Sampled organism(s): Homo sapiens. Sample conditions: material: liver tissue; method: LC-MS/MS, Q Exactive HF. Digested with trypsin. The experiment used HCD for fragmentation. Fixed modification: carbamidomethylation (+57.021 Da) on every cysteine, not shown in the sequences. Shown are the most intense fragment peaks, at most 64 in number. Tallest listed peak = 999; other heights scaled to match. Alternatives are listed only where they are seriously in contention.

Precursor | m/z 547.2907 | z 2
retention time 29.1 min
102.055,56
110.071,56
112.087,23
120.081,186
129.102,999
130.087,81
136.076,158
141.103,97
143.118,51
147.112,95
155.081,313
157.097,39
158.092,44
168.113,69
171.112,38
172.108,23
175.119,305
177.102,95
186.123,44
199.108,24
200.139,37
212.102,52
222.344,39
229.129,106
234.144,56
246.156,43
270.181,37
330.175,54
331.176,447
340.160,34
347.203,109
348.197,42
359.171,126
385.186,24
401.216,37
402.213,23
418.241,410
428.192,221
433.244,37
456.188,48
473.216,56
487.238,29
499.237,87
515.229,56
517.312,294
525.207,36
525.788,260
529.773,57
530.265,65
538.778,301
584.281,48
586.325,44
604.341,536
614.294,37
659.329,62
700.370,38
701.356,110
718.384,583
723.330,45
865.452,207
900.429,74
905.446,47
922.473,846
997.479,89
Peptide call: (+43.01)-KGFNSVATAR [firm]
Modifications: carbamylation on the N-terminus; Formula: C46H76N16O15; Theoretical neutral mass: 1092.5676 Da; Precursor mass error: -0.7 ppm; Explained intensity: 53%; From protein: Epoxide hydrolase 1 (EPHX1, P07099); Stretches of unproven order: none
Peak labels:
102.055,56 [?]
110.071,56 [?]
112.087,23 [Imm-R-NH3]
120.081,186 [Imm-F]
129.102,999 [?]
130.087,81 [?]
136.076,158 [?]
141.103,97 [?]
143.118,51 [VA-CO internal]
147.112,95 [?]
155.081,313 [?]
157.097,39 [?]
158.092,44 [y1-NH3]
168.113,69 [?]
171.112,38 [VA internal]
172.108,23 [b1]
175.119,305 [y1]
177.102,95 [?]
186.123,44 [?]
199.108,24 [?]
200.139,37 [?]
212.102,52 [b2-NH3]
222.344,39 [?]
229.129,106 [b2]
234.144,56 [?]
246.156,43 [y2]
270.181,37 [?]
330.175,54 [y3-NH3]
331.176,447 [?]
340.160,34 [?]
347.203,109 [y3]
348.197,42 [?]
359.171,126 [b3-NH3]
385.186,24 [?]
401.216,37 [y4-NH3]
402.213,23 [?]
418.241,410 [y4]
428.192,221 [?]
433.244,37 [?]
456.188,48 [?]
473.216,56 [b4-NH3]
487.238,29 [?]
499.237,87 [?]
515.229,56 [?]
517.312,294 [y5]
525.207,36 [?]
525.788,260 [?]
529.773,57 [?]
530.265,65 [?]
538.778,301 [precursor-NH3 2+]
584.281,48 [?]
586.325,44 [y6-H2O]
604.341,536 [y6]
614.294,37 [?]
659.329,62 [?]
700.370,38 [y7-H2O]
701.356,110 [y7-NH3]
718.384,583 [y7]
723.330,45 [?]
865.452,207 [y8]
900.429,74 [?]
905.446,47 [y9-NH3]
922.473,846 [y9]
997.479,89 [?]